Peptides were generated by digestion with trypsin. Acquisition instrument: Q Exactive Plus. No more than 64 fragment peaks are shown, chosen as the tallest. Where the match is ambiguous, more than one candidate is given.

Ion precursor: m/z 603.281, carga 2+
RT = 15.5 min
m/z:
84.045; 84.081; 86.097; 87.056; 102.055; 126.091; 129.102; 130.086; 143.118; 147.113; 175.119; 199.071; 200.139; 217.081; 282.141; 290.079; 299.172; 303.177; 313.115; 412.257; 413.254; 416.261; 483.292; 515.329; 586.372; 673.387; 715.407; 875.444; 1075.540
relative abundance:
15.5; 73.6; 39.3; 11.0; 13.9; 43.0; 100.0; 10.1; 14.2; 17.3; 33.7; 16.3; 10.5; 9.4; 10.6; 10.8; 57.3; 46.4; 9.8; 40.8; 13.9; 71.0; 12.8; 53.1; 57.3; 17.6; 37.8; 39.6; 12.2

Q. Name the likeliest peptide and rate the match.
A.
#1 ESNC(+57.02)EAVIQR [99%]

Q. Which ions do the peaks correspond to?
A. 175.119 = y1 +R; 303.177 = y2 +Q; 416.261 = y3 +I; 515.329 = y4 +V; 586.372 = y5 +A; 715.407 = y6 +E; 875.444 = y7 +C(+57.02); 217.081 = b2 +ES; 199.071 = b2-18; 313.115 = b3-18; 102.055 = a1; 290.079 = internal C(+57.02)E; 412.257 = internal AVIQ; 84.045 = imm. E-18; 86.097 = imm. L/I; 87.056 = imm. N

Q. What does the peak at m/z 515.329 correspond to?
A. For m/z 515.329, the assignment is y4: the last 4 residues (VIQR), charge 1+.

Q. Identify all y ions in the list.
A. y1, y2, y3, y4, y5, y6 and y7.

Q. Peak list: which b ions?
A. b2.